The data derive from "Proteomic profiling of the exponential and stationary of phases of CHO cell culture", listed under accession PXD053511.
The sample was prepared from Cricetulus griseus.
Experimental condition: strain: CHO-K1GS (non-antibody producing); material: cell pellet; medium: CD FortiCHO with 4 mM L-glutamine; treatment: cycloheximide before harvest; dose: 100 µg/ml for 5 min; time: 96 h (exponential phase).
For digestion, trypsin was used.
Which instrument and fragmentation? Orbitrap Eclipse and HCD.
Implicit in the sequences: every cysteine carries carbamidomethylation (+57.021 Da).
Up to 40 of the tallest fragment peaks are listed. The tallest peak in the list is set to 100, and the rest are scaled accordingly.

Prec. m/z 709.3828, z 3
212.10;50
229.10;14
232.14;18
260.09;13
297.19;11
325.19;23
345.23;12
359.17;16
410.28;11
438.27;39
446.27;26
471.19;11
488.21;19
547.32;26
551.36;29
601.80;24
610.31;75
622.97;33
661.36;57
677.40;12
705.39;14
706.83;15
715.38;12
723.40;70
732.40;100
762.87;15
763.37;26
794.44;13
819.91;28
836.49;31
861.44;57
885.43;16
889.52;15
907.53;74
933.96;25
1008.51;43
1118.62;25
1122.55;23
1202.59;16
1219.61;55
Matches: {"PGGLLLGDLAPNFEANTTIGR": 0.99}
Molecular formula: C94H152N26O30 | Calculated mass: 2125.1168 Da | Share of listed intensity explained: 81% | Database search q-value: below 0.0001 | Protein match: Peroxiredoxin-6 (Prdx6, A0A8C2LBB3) | Organism: Cricetulus griseus | Order not fixed by the main ion series: P1-G3, G7-D8, G20-R21
Identified fragments:
232.14: y2
345.23: y3
446.27: y4
547.32: y5
661.36: y6
732.40: y7
861.44: y8
1008.51: y9
1122.55: y10
1219.61: y11
610.31: y11²⁺
212.10: b3
325.19: b4
438.27: b5
551.36: b6
723.40: b8
836.49: b9
907.53: b10
1118.62: b12
715.38: y7-NH3
1202.59: y11-NH3
601.80: y11-NH3²⁺
705.39: b8-H2O
889.52: b10-H2O
297.19: a4
410.28: a5
359.17: internal PNF
488.21: internal PNFE